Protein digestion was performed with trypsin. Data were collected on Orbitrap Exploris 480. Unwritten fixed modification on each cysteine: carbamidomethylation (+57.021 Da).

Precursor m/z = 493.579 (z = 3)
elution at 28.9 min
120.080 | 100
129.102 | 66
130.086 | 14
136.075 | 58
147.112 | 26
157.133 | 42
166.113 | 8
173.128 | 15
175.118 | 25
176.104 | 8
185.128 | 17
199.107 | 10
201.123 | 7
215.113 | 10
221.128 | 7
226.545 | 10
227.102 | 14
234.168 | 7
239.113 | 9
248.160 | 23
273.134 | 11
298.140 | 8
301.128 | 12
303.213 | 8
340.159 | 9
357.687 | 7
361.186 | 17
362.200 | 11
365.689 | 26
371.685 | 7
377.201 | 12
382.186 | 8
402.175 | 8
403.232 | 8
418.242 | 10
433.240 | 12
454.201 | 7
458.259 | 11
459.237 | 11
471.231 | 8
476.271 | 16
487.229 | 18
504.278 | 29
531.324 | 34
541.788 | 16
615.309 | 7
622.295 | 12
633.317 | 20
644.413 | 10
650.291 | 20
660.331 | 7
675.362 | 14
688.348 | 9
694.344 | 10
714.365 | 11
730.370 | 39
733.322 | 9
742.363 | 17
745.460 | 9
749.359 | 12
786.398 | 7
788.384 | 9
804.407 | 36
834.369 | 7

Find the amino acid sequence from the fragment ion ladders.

Converting the precursor at m/z 493.579 (3+) to neutral mass gives 1477.715 Da.

For the y series, read from the C-terminus and start from water plus a proton (19.018):
y1 147.112: +128.094 = K
y2 248.160: +101.048 = T
y3 362.200: +114.040 = N
y4 433.240: +71.040 = A
y5 504.278: +71.038 = A
y6 633.317: +129.039 = E
y7 730.370: +97.053 = P
The gap from the last y ion to the whole peptide (MH+) is 748.35, which corresponds to a gap (residues unknown)

Reading the b ions from the N-terminus, with a proton (1.007) as the start:
b ion 487.229: +486.222 = a gap (residues unknown)
b ion 650.291: +163.062 = Y
b ion 749.359: +99.068 = V

Partial sequence: [486.222]YVPEAANTK.

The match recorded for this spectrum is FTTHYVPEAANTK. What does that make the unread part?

FTTH accounts for the 486.222 gap (calc. 486.223).
Calculated mass 1477.720 Da; observed 1477.715 Da.

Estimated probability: 0.99
Fragment ions: [(120.080, "Imm-F"), (129.102, "y1-H2O"), (130.086, "y1-NH3"), (136.075, "Imm-Y"), (147.112, "y1"), (221.128, "a2"), (248.160, "y2"), (298.140, "internal PEA"), (340.159, "internal TTH"), (362.200, "y3"), (365.689, "y7^2"), (402.175, "internal THY"), (433.240, "y4"), (459.237, "a4"), (487.229, "b4"), (504.278, "y5"), (615.309, "y6-H2O"), (622.295, "a5"), (633.317, "y6"), (650.291, "b5"), (730.370, "y7"), (749.359, "b6")]